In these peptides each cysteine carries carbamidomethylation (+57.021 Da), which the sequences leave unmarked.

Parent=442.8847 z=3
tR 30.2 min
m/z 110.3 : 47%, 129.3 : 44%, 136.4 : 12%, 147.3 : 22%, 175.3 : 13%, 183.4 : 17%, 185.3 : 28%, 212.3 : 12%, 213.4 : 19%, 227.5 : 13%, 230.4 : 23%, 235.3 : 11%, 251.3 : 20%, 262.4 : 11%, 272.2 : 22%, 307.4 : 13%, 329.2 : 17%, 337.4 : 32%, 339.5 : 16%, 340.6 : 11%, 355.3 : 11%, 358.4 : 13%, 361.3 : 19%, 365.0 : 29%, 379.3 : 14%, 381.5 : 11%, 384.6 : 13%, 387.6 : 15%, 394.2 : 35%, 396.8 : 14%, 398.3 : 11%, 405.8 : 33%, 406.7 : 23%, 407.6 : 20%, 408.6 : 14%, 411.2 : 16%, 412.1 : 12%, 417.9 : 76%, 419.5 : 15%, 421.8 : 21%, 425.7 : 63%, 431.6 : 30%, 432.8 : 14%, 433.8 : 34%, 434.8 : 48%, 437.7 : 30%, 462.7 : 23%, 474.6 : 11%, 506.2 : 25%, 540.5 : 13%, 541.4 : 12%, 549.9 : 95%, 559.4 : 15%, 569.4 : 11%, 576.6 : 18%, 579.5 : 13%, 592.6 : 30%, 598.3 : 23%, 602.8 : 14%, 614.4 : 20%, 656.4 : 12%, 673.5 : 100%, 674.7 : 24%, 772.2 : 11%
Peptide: DNSSLHPSQVSR
Reliability: 99%
Other contenders: none
Mods: none
Calculated monoisotopic mass: 1325.6324 Da
Precursor error: -0.1 ppm
Matched intensity: 17%
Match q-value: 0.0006
Protein: Anoctamin-2 (Ano2, Q8CFW1)
Protein's organism: Mus musculus
Measured neutral mass: 1325.632 Da
Order not fixed by the main ion series: D1-L5, P7-Q9, V10-R12
Ion assignments: 110.3 immonium H, 337.4 y6(2+), 361.3 y3, 405.8 y7(2+), 673.5 y6, 674.7 y6 M+1

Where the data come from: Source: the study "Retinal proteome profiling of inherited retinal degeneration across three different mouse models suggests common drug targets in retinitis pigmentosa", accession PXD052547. Species of origin: Mus musculus. Sample conditions: material: retina; genotype: RhoP23H/WT heterozygous; health: retinitis pigmentosa model (autosomal dominant). Protein cleavage by trypsin. MS instrument: Orbitrap Fusion Lumos | fragmentation: HCD. The fragment scans are low resolution (about ±0.5 m/z).